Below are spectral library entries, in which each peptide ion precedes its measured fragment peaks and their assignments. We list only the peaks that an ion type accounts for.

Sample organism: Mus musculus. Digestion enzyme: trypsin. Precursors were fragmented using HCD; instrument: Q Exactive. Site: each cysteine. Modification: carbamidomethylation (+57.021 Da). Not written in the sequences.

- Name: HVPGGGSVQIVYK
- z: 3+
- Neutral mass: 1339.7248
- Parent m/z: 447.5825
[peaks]
101.071; 26 = Q immonium,
110.072; 35 = H immonium,
129.102; 50 = y1-18,
130.086; 37 = y1-17,
136.076; 49 = Y immonium,
147.113; 59 = y1,
209.140; 54 = a2,
237.135; 100 = b2,
269.124; 11 = int PGGG,
310.176; 67 = y2,
337.174; 13 = b8-18^2+,
341.216; 13 = int VQI,
356.155; 21 = int PGGGS,
391.208; 15 = b4,
409.249; 32 = y3,
505.252; 22 = b6,
522.331; 28 = y4,
574.275; 30 = b7-18,
592.283; 41 = b7,
633.362; 43 = y5-17,
650.389; 34 = y5,
749.453; 13 = y6,
819.407; 12 = b9
END
Probability: 0.99

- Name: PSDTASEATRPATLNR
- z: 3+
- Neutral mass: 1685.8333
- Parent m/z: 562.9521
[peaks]
157.097; 16 = a2,
157.108; 2 = y1-18,
158.092; 2 = y1-17,
159.075; 2 = int AS,
175.119; 16 = y1,
185.092; 17 = b2,
228.135; 2 = int LN,
282.108; 5 = b3-18,
300.119; 9 = b3,
500.290; 7 = y9^2+,
556.944; 5 = prec-18^3+,
608.326; 24 = y11^2+,
643.841; 19 = y12^2+,
671.388; 12 = y6,
685.360; 4 = y13-18^2+,
694.371; 26 = y13^2+,
742.877; 3 = y14-18^2+,
751.881; 42 = y14^2+,
786.397; 9 = y15-18^2+,
795.397; 100 = y15^2+,
810.461; 4 = y7-17
END
Probability: 0.99

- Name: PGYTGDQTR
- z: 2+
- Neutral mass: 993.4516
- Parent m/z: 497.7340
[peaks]
70.066; 100 = P immonium,
136.075; 26 = Y immonium,
155.081; 43 = b2,
175.119; 20 = y1,
412.181; 41 = y7-17^2+,
576.274; 16 = y5,
677.318; 21 = y6,
897.398; 23 = y8
END
Probability: 0.99